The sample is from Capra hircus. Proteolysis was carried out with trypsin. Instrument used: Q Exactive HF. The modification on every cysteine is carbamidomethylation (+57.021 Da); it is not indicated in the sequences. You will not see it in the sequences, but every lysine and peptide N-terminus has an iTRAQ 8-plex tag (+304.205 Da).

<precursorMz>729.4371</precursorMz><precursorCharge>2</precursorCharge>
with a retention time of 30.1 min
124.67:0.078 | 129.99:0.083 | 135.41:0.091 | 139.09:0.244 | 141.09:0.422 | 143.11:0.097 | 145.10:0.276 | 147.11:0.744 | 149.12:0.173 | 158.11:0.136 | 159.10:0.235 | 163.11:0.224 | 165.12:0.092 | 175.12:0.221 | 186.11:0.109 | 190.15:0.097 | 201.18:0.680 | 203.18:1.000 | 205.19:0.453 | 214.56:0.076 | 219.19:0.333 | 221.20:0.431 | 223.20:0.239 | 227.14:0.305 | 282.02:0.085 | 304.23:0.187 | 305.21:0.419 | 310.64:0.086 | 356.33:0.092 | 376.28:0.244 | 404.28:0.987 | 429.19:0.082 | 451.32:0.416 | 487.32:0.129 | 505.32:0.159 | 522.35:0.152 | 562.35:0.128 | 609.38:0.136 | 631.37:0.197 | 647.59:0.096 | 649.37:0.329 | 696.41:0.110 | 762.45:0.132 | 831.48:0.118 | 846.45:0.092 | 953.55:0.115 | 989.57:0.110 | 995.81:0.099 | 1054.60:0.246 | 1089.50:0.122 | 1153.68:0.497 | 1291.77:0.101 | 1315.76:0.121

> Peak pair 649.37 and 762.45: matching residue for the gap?
The gap equals 113.08 and corresponds to leucine or isoleucine (L/I), which has a residue mass of 113.08.

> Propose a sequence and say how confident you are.
VTGSLSSAK (very strong, 99%)

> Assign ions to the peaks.
b1 404.28
y1 451.32
b4 649.37
y8 1054.60
a1 376.28
b4-H2O 631.37
b2 505.32
y2 522.35
y3 609.38
b5 762.45
b2-H2O 487.32
b3 562.35
b6-H2O 831.48
y7 953.55
y4 696.41